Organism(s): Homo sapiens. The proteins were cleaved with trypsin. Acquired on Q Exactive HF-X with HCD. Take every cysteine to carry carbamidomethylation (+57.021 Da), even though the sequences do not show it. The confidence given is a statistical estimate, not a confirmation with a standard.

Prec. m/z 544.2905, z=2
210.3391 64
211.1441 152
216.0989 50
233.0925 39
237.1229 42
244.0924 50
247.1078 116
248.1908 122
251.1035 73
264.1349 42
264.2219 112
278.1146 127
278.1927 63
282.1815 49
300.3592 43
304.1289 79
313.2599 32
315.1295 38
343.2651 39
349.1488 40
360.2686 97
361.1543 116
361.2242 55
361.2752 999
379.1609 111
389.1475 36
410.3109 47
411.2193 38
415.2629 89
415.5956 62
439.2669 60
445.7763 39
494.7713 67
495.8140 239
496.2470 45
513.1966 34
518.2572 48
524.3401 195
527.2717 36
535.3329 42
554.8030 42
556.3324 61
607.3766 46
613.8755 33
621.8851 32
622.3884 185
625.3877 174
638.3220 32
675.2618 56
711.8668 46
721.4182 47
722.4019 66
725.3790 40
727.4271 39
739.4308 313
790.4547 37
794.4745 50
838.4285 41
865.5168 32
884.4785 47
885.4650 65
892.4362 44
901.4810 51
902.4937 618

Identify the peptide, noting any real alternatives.
GQYNTYPIK[Label:2H(4)]
ID confidence: confident

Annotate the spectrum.
264.2219,y2
361.2752,y3
524.3401,y4
625.3877,y5
739.4308,y6
902.4937,y7
349.1488,b3
343.2651,y3-18
607.3766,y5-18
721.4182,y6-18
722.4019,y6-17
884.4785,y7-18
885.4650,y7-17
211.1441,int. PI
216.0989,int. NT
278.1146,int. YN
361.1543,int. YNT-18
379.1609,int. YNT

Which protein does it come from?
Protein transport protein Sec61 subunit alpha isoform 1 (SEC61A1, P61619), residues 274 to 282.